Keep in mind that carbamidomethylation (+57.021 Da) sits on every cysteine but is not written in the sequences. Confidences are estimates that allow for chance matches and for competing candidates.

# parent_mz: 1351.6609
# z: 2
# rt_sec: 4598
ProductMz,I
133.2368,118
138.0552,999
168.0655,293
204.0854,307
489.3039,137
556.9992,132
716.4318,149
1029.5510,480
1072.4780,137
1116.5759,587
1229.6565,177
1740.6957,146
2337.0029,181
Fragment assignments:
mz,ion
1116.5759,y10
1029.5510,y9
1229.6565,y11
716.4318,y6
489.3039,y4
Possible identities:
* TVVDESENFFSAFLSPTDVQTIQK (confidence 60%)

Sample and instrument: Sample species: Homo sapiens. Sample details: run type: fraction series; material: kidney cortex biopsy, pooled; fraction: gel slice 06. The digestion used trypsin. These spectra were measured on Q Exactive HF.